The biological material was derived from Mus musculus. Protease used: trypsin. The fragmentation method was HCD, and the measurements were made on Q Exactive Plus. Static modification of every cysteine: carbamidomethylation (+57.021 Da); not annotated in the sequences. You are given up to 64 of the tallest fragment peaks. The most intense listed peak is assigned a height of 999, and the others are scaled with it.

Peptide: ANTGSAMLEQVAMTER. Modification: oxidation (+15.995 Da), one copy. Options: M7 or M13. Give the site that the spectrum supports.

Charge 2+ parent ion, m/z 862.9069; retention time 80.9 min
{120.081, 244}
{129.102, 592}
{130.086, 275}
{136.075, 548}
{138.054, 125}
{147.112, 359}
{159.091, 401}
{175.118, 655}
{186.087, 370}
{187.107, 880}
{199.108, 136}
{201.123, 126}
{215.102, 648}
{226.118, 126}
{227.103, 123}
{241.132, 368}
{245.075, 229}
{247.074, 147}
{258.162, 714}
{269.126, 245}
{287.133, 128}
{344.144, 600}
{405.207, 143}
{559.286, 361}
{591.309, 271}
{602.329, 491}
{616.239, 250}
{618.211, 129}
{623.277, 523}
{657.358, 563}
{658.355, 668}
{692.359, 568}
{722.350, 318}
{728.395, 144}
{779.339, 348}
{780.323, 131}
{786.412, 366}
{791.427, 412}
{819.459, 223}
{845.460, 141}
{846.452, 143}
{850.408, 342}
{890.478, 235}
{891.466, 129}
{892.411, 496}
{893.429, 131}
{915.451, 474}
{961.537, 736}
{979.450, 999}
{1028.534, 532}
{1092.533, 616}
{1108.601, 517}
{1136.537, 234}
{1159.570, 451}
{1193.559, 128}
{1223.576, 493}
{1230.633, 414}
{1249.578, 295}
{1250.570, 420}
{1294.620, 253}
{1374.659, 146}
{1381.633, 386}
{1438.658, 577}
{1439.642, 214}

The ion evidence from y5 at 623.277, y8 at 979.450 and y9 at 1092.533 matches a modified M13 and not a modification on M7. Answer: M13 (ANTGSAMLEQVAM[Oxidation]TER).

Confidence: 90%
Interpreted peaks: 175.118: y1, 186.087: b2, 269.126: b3-H2O, 287.133: b3, 405.207: y3, 559.286: y5-CH4SO, 616.239: b7-NH3, 623.277: y5, 658.355: y6-CH4SO, 722.350: y6, 786.412: y7-CH4SO, 850.408: y7, 915.451: y8-CH4SO, 979.450: y8, 1028.534: y9-CH4SO, 1092.533: y9, 1159.570: y10-CH4SO, 1223.576: y10, 1294.620: y11, 1374.659: y13-CH4SO, 1381.633: y12, 1438.658: y13